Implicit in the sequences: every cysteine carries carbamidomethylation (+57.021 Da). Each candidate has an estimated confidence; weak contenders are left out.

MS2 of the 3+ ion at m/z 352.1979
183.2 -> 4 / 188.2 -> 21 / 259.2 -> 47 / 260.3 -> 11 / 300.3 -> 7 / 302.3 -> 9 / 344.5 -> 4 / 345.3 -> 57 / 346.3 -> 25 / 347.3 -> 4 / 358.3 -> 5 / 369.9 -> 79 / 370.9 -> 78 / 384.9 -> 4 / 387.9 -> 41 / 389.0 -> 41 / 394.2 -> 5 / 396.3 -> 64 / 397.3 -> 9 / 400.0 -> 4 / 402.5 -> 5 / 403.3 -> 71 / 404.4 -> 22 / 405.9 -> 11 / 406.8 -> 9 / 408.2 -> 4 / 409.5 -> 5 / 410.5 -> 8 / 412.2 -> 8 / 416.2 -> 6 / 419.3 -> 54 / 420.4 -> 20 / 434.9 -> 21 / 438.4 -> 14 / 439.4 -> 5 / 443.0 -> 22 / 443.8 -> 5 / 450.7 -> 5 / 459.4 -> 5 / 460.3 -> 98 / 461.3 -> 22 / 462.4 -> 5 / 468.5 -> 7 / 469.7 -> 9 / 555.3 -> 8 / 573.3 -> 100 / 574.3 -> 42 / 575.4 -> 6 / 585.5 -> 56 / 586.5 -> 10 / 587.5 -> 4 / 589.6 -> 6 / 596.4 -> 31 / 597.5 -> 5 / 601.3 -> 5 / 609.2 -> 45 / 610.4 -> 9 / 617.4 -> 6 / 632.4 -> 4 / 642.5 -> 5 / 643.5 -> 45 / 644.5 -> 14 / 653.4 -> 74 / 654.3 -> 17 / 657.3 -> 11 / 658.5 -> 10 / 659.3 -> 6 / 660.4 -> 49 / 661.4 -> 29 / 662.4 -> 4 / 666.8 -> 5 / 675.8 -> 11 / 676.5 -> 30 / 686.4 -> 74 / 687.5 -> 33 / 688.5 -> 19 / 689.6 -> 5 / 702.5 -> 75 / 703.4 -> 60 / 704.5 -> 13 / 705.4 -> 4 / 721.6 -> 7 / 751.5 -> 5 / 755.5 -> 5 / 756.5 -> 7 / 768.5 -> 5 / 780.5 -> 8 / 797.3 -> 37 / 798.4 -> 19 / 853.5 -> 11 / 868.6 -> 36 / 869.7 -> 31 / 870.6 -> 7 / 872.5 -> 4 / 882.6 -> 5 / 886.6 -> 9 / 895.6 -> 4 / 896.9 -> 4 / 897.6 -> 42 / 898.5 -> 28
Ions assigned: 188.2 c2; 259.2 c3; 396.3 c4; 403.3 z3; 434.9 z8²⁺; 460.3 z4; 573.3 z5; 596.4 c6; 653.4 c7; 660.4 z6; 868.6 z8; 897.6 c9
What it could be:
#1 AVAHSLGFPR, almost certain
Modified residues: none | Precursor error: -0.1 ppm | Backbone bonds with an ion: 7 of 9 | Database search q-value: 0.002 | Precursor neutral mass: 1053.572 Da | Stretches of unproven order: A1-V2, F8-P9

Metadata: Proteolytic enzyme: trypsin. Acquired on LTQ Orbitrap Velos with ETD. The fragment scans are low resolution (about ±0.5 m/z).